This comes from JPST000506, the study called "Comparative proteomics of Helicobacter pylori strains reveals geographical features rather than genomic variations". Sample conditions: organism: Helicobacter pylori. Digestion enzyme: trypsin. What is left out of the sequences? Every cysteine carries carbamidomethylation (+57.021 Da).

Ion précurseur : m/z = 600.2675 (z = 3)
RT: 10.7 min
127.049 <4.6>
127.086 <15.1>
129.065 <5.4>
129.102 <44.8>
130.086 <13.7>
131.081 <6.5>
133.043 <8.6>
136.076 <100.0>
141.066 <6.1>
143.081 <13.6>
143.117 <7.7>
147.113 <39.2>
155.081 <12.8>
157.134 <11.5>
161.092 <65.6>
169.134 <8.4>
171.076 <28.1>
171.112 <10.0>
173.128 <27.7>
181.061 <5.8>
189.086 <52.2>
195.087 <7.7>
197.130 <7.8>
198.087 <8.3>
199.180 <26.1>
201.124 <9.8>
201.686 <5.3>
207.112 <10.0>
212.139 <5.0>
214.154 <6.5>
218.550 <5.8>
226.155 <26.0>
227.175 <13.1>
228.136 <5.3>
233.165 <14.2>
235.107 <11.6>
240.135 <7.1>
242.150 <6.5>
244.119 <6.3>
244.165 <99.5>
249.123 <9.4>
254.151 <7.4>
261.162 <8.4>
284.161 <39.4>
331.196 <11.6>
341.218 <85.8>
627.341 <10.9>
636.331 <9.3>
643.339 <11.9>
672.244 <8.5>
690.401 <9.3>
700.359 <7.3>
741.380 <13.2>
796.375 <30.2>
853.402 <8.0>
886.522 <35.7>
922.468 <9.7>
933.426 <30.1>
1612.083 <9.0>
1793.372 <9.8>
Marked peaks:
- y2, 244.165
- a2, 161.092
- b2, 189.086
- y1-H2O, 129.102
- b3-H2O, 284.161
- y1, 147.113
- y8, 933.426
- b2-H2O, 171.076
- y2-H2O, 226.155
- y1-NH3, 130.086
- y3, 331.196
- y6, 636.331
- Imm-C(cam), 133.043
Best hit: TSLFECQHCGFTSPK - confident
Modified residues: only the fixed ones | Elemental formula: C77H115N21O25S2 | Precursor error: -0.4 ppm | Intensity explained: 41% | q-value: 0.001 | Protein match: DNA repair protein RadA (radA, P56148) | Measured neutral mass: 1797.781 Da